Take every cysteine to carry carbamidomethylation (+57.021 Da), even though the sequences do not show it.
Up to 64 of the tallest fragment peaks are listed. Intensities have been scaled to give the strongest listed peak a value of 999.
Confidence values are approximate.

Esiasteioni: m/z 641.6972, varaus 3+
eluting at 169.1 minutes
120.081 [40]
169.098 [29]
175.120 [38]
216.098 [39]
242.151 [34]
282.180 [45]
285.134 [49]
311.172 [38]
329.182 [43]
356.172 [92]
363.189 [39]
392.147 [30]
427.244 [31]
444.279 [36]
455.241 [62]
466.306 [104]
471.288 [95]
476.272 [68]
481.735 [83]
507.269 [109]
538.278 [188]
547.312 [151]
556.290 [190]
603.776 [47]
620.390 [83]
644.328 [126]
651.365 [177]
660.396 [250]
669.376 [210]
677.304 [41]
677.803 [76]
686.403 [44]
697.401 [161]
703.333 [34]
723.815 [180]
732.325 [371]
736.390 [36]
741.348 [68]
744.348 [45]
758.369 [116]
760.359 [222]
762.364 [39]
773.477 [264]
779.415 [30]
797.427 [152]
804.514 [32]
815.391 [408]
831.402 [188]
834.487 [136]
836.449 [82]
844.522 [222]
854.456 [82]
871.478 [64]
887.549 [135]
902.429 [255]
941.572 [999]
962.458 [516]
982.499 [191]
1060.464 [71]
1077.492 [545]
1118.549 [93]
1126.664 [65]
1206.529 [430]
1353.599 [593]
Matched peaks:
  120.081 imm F
  282.180 int PAI
  285.134 b2
  356.172 b3
  363.189 y3
  427.244 a4
  455.241 b4
  466.306 int PAILA
  471.288 y9 2+
  476.272 y4
  538.278 b5-H2O
  547.312 y5
  556.290 b5
  651.365 b6-H2O
  660.396 y6
  669.376 b6
  773.477 y7
  779.415 b7-H2O
  797.427 b7
  836.449 b8-H2O
  844.522 y8
  854.456 b8
  941.572 y9
  1126.664 y11
Candidate peptides:
  FHAVTLQGQPAILALSEK, 99%
Theoretical neutral mass: 1922.0625 Da
Error: +3.8 ppm
Matched intensity: 39%
Backbone bonds with an ion: 14 of 17
Protein's organism: Toxoplasma gondii
Observed mass: 1922.070 Da

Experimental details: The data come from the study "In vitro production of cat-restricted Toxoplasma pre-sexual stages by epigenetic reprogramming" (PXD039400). The study covers Homo sapiens and Toxoplasma gondii RH. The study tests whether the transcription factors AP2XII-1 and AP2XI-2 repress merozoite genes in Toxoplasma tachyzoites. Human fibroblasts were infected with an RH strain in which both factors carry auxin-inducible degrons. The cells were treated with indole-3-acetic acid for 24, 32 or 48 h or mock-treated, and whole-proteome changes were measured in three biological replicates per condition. The sample: strain: RH AP2XII-1 mAID / AP2XI-2 mAID; material: infected human foreskin fibroblast cells; genotype: AP2XII-1 and AP2XI-2 conditional double knockdown (auxin-inducible degron); treatment: indole-3-acetic acid (AP2 depletion); time: 48 h; medium: DMEM with 10% fetal bovine serum. The sample was digested using trypsin. The peptides were measured on Q Exactive HF.